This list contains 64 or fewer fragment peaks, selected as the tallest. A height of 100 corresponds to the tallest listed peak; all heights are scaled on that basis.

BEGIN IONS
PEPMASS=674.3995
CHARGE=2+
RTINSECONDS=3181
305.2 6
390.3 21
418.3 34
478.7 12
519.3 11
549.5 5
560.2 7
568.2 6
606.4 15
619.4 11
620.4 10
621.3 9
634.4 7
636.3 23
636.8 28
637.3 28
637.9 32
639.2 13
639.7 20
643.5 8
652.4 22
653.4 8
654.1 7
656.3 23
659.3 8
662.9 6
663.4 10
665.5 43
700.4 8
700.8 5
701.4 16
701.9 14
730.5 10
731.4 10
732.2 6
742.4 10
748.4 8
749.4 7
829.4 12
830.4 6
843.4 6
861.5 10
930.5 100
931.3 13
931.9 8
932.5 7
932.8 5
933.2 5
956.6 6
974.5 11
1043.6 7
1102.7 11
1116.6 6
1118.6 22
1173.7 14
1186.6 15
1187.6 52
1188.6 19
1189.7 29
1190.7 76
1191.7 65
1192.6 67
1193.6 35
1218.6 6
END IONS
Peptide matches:
1. (tmtpro)-ITSGPTIQAR: 0.99
Bond coverage: 8 of 9; Protein: Ribonuclease J (rnj, A0A291QGQ4); Location: 489-498; Taxon: Streptomyces formicae; Precursor neutral mass: 1346.784 Da; Order taken from the database: P5-T6
Annotated peaks:
390.3  a_1
418.3  b_1
519.3  b_2
606.4  b_3
663.4  b_4
665.5  prec-18^2
742.4  y_7
829.4  y_8
830.4  y_8 iso1
843.4  b_6-18
861.5  b_6
930.5  y_9
956.6  b_7-18
974.5  b_7
1102.7  b_8
1173.7  b_9

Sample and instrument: The sample derives from Streptomyces formicae. Conditions of this sample: material: whole-cell biomass; medium: SFM agar; time: 5 days growth. The protease used was trypsin. Instrument: Orbitrap Eclipse, CID. The fragment scans are low resolution (about ±0.5 m/z).